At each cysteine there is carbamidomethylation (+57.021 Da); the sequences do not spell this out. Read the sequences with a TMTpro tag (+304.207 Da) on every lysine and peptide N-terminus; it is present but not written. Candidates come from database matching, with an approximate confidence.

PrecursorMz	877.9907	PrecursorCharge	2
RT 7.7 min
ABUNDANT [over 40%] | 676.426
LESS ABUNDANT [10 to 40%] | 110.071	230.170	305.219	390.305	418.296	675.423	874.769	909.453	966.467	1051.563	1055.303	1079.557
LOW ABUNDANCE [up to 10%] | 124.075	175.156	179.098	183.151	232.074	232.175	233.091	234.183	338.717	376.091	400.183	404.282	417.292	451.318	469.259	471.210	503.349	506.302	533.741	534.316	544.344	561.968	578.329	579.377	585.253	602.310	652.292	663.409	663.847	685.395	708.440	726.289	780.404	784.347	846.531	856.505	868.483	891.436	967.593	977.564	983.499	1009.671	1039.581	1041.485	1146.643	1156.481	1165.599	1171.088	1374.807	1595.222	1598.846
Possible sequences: {"ICAMEGLPQK": "high"}
Monoisotopic mass: 1753.9716 Da | Matched intensity: 44% | Bond coverage: 8 of 9 | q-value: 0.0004 | From protein: Afamin (AFM, P43652) | Protein's organism: Homo sapiens | Precursor neutral mass: 1753.967 Da | Residues whose order the peaks leave open: A3-M4
Fragment annotation: [(676.426, "y3+"), (418.296, "b1+"), (390.305, "a1+"), (909.453, "b5+"), (1079.557, "b7+"), (1051.563, "a7+"), (966.467, "b6+"), (578.329, "b2+"), (232.074, "int. CA"), (846.531, "y5+"), (891.436, "b5-H2O+"), (780.404, "b4+"), (451.318, "y1+"), (579.377, "y2+")]

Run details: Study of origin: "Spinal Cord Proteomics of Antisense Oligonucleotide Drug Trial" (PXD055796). The analysed material came from Homo sapiens. Experimental condition: run type: fraction series; material: spinal cord tissue; extract: high-pH reversed-phase peptide fraction; fraction: 05. Digestion was done with trypsin. The peptide ions were fragmented by HCD; the mass spectrometer was Orbitrap Astral.